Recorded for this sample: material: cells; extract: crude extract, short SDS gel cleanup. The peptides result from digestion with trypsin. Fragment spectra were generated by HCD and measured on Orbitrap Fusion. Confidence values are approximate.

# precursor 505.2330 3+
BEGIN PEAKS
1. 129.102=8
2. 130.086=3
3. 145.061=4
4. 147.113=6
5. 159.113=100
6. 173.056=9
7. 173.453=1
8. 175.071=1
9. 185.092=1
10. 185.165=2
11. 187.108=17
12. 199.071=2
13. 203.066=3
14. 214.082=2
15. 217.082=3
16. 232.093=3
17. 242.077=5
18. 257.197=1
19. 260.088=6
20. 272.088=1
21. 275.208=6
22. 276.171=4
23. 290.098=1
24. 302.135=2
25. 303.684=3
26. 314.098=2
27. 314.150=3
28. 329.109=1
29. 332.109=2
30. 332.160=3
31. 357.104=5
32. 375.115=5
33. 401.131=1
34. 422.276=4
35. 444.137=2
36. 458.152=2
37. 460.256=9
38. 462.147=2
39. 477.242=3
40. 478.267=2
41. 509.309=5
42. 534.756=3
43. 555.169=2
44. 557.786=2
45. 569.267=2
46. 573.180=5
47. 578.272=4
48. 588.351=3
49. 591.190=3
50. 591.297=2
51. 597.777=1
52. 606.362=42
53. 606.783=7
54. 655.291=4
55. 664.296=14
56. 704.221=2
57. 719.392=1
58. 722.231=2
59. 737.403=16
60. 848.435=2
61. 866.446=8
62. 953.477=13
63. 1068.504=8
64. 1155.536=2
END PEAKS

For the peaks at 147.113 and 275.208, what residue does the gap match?
Subtraction gives 128.095, which matches the residue mass of lysine (K) (128.095).

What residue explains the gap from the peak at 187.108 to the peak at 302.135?
The gap comes to 115.027. The residue that fits is aspartate (D), residue mass 115.027.

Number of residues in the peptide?
14 amino acid residues.

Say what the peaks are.
147.11: y1 +K
275.21: y2 +K
422.28: y3 +F
509.31: y4 +S
606.36: y5 +P
303.68: y5(2+)
737.40: y6 +M
866.45: y7 +E
953.48: y8 +S
477.24: y8(2+)
1068.50: y9 +D
534.76: y9(2+)
1155.54: y10 +S
578.27: y10(2+)
606.78: y11(2+) +G
664.30: y12(2+) +D
187.11: b2 +SV
302.14: b3 +D
129.10: y1-H2O
130.09: y1-NH3
257.20: y2-H2O
588.35: y5-H2O
719.39: y6-H2O
848.44: y7-H2O
569.27: y10-H2O(2+)
597.78: y11-H2O(2+)
655.29: y12-H2O(2+)
159.11: a2
145.06: int(GS)
173.06: int(DG)
175.07: int(SD-CO)
185.09: int(PS)
199.07: int(SE-H2O)
203.07: int(SD)
217.08: int(SE)
242.08: int(DGS-H2O)
260.09: int(DGS)
272.09: int(SDS-H2O)
276.17: int(FK)
290.10: int(SDS)
314.10: int(DSE-H2O)
314.15: int(PSF-H2O)
332.11: int(DSE)
332.16: int(PSF)
375.12: int(DGSD)
460.26: int(PSFK)

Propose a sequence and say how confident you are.
  SVDGSDSEMPSFKK (99%)

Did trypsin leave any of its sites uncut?
The missed-cleavage count is 1, with no cut after K13.

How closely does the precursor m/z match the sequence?
The calculated m/z equals 505.2328; accordingly, the error equals +0.4 ppm.

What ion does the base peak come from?
That peak, m/z 159.113, is a2: the first 2 residues (SV), charge 1+, minus CO.